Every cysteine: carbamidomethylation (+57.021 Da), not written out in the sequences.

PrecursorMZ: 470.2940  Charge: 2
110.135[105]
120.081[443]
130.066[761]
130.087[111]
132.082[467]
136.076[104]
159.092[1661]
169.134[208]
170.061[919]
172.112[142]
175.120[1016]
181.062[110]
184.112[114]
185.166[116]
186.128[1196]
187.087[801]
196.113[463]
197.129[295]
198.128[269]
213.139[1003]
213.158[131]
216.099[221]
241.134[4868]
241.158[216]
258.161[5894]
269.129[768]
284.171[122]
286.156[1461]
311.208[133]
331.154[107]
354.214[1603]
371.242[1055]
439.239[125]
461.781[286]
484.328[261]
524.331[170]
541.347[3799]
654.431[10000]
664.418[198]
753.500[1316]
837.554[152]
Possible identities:
1. WVLGLPVR (0.99)
Chemical formula: C46H74N12O9
Theoretical neutral mass: 938.5702 Da
Error: +3.5 ppm
Intensity explained: 67%
Backbone bonds with an ion: 6 of 7
Protein match: Thioredoxin domain-containing protein 15 (TXNDC15, Q96J42)
Observed mass: 938.573 Da
Order not shown by the fragments: P6-V7
Peaks accounted for:
* 654.43 = y6
* 258.16 = a2
* 541.35 = y5
* 159.09 = immonium W
* 354.21 = y3-17
* 286.16 = b2
* 753.50 = y7
* 371.24 = y3
* 175.12 = y1
* 197.13 = internal PV
* 461.78 = prec-17^2
* 484.33 = y4
* 169.13 = internal PV-28
* 213.16 = internal VL
* 185.17 = internal VL-28

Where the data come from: Sample organism: Homo sapiens. Fragmentation was carried out by HCD.